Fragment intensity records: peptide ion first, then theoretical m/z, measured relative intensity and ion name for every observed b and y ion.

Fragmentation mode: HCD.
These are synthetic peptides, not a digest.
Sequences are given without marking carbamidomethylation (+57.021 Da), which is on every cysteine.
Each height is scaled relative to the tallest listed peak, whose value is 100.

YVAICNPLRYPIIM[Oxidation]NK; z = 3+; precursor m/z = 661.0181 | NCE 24
147.113	1 y1+
261.156	1 y2+
263.139	26 b2+
334.176	9 b3+
366.210	1 y6++
408.191	1 y3+
447.260	1 b4+
521.275	1 y4+
525.792	1 y8++
544.289	1 b9++
582.334	1 y9++
625.821	1 b10++
630.860	4 y10++
634.359	1 y5+
687.882	4 y11++
721.334	1 b6+
730.890	1 b12++
731.412	3 y6+
767.897	20 y12++
818.387	1 b7+
824.439	15 y13++
859.958	100 y14++
860.949	44 b14++
894.475	1 y7+
909.492	6 y15++
1087.572	1 b9+
1260.713	1 y10+

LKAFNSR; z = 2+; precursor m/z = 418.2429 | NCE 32
175.119	12 y1+
242.186	5 b2+
262.151	1 y2+
313.223	2 b3+
361.701	20 y6++
376.194	4 y3+
460.292	1 b4+
523.262	18 y4+
594.299	100 y5+
722.394	9 y6+

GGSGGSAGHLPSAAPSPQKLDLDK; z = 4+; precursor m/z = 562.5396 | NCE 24
115.050	10 b2+
147.113	4 y1+
202.082	18 b3+
259.104	5 b4+
262.140	2 y2+
316.125	3 b5+
334.641	1 b9++
366.219	1 y6++
375.224	5 y3+
380.880	2 y10+++
391.183	2 b10++
403.157	1 b6+
404.559	1 y11+++
439.709	1 b11++
457.249	1 y13+++
474.194	1 b7+
478.774	9 y8++
483.225	1 b12++
489.600	50 y14+++
518.744	1 b13++
522.290	1 y9++
527.294	5 y15+++
570.817	21 y10++
572.981	2 y16+++
591.988	13 y17+++
603.335	3 y5+
606.335	6 y11++
615.667	21 y18+++
641.854	6 y12++
644.678	35 y19+++
646.305	1 b16++
663.685	74 y20+++
668.275	3 b9+
682.692	100 y21+++
685.370	9 y13++
711.703	35 y22+++
730.710	1 y23+++
731.430	1 y6+
733.896	82 y14++
781.359	4 b10+
790.438	6 y15++
858.968	1 y16++
859.488	1 y7+
887.478	1 y17++
922.997	1 y18++
956.541	3 y8+
995.024	1 y20++
1043.573	1 y9+
1107.518	1 b14+
1140.626	4 y10+

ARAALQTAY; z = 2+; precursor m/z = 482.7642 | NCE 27
182.081	100 y1+
242.156	4 b5++
253.118	45 y2+
299.183	2 b3+
306.185	19 b6++
354.166	8 y3+
356.709	31 b7++
370.220	9 b4+
392.227	6 b8++
483.304	37 b5+
611.362	70 b6+
712.410	84 b7+
783.447	95 b8+